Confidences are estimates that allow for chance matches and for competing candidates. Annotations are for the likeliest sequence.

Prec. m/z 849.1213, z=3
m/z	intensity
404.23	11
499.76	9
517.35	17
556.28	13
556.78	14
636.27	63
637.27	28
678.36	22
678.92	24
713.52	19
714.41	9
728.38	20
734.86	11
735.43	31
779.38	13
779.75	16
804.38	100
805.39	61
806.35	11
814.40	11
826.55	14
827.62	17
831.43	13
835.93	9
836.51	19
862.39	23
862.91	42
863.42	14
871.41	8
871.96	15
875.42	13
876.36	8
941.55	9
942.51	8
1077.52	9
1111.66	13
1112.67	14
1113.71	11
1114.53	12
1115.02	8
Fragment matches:
636.27	y6
804.38	y8
875.42	y9
1077.52	y11
404.23	b1
517.35	b2
713.52	b4
826.55	b5
941.55	b6
1111.66	b8
735.43	b11^2
835.93	b13^2
871.96	b14^2
1114.53	b19^2
862.91	b14-H2O^2
637.27	y6 iso1
714.41	b4 iso1
805.39	y8 iso1
876.36	y9 iso1
What it could be:
* [+304.2071]-VLPVLDGLDELDSAPAPGYGSR 90%
Bonds covered: 11 of 21
Protein: NACHT domain-containing protein (KY5_0727, A0A291Q2M8)

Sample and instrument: Organism of origin: Streptomyces formicae. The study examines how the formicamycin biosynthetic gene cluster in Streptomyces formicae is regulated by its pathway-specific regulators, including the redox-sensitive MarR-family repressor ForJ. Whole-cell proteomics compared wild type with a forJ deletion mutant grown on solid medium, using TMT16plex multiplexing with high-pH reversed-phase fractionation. Digestion of the proteins employed trypsin. Fragmentation was carried out by CID, with Orbitrap Eclipse as the instrument. Fragments were measured at unit resolution, so match them within 0.5 m/z.